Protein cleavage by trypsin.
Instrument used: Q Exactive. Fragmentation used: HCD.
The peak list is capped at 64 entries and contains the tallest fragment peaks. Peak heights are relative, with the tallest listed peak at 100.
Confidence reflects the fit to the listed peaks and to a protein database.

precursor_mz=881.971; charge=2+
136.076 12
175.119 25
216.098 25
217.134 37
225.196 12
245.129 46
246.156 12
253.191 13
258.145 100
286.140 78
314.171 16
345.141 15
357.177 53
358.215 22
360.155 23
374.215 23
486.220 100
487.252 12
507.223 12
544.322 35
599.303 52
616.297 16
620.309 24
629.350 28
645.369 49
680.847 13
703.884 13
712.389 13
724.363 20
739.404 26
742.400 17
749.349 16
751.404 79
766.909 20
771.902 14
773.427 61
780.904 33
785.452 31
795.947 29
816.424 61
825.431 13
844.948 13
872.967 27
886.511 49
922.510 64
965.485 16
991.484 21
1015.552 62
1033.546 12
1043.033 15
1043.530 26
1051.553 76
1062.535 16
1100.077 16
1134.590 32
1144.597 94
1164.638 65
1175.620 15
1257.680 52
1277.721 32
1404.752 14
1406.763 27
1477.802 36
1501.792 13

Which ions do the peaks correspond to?
629.350  y6
785.452  y7 +R
922.510  y8 +H
1051.553  y9 +E
1164.638  y10 +I
1277.721  y11 +L
1406.763  y12 +E
703.884  y12++
1477.802  y13 +A
739.404  y13++
795.947  y14++ +L
286.140  b2 +[Carbamidomethyl]-DL
357.177  b3 +A
486.220  b4 +E
599.303  b5 +L
712.389  b6 +I
1134.590  b9 +EHR
680.847  b11++ +PE
724.363  b12++ +S
780.904  b13++ +L
816.424  b14++ +A
1033.546  y9-H2O
771.902  b13-H2O++
258.145  a2
872.967  precursor-H2O++
314.171  internal LAE

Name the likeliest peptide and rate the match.
[Carbamidomethyl]-DLAELIEHRPESLAL - highly likely, 85%

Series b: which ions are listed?
b2, b3, b4, b5, b6, b9, b11, b12, b13 and b14.

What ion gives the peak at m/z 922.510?
mz=922.510; ion=y8; description=the last 8 residues (HRPESLAL), charge 1+

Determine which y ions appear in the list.
y6, y7, y8, y9, y10, y11, y12, y13 and y14.